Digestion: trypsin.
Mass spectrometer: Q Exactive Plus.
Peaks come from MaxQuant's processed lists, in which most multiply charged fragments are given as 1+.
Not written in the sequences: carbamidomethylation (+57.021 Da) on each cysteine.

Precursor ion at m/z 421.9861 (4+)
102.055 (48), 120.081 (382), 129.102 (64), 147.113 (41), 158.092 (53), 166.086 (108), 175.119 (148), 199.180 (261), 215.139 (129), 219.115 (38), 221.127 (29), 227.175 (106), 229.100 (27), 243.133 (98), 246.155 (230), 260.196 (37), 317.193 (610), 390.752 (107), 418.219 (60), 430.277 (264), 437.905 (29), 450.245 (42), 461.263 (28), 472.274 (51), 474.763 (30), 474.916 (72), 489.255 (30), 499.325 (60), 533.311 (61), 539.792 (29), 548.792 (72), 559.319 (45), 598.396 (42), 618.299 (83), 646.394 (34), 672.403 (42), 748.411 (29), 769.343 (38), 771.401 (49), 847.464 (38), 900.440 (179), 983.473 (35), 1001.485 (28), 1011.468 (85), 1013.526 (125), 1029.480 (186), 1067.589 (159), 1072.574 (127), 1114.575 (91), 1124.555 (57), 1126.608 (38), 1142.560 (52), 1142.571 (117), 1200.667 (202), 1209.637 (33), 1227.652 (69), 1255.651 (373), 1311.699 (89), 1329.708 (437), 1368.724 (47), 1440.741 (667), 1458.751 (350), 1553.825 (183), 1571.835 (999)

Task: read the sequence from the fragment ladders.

Precursor: m/z 421.9861; charge: 4+; neutral mass: 1683.915 Da.

For the y series, read from the C-terminus and start from water plus a proton (19.018):
y1 175.119: +156.101 = R
y2 246.155: +71.036 = A
y3 317.193: +71.038 = A
y4 430.277: +113.084 = L/I
y5 559.319: +129.042 = E
y6 672.403: +113.084 = L/I
y? 1072.574: +400.171 = residues not identified by this step
y? 1200.667: +128.093 = K
y? 1329.708: +129.041 = E
y? 1458.751: +129.043 = E
y? 1571.835: +113.084 = L/I
Subtracting the last y ion from MH+: 113.09 = L/I

b series, reading in from the N-terminus, initial value a proton (1.007):
b2 227.175: +226.168 = tentatively L/I + L/I
b? 1013.526: +786.351 = residues not identified by this step
b? 1126.608: +113.082 = L/I
b? 1255.651: +129.043 = E
b? 1368.724: +113.073 = L/I
Last b -> MH+ - H2O (whole peptide): 298.19 = residues not identified by this step

Combined: LLEEK{400.171}LELAAR. These steps give only the mass of each gap. Mass does not tell L from I, so L stands for either.

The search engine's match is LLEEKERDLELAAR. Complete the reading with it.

Gap 400.171 -> ERD (400.171)
Total: 1683.916 Da calculated, 1683.915 Da from the precursor.

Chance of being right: 99%
Interpreted peaks:
102.055 → imm E
158.092 → y1-17
175.119 → y1
199.180 → a2
215.139 → int(LE-28)
227.175 → b2
243.133 → int(LE)
246.155 → y2
317.193 → y3
430.277 → y4
559.319 → y5
672.403 → y6
1013.526 → b8
1072.574 → y9
1126.608 → b9
1200.667 → y10
1227.652 → a10
1255.651 → b10
1311.699 → y11-18
1329.708 → y11
1368.724 → b11
1440.741 → y12-18
1458.751 → y12
1553.825 → y13-18
1571.835 → y13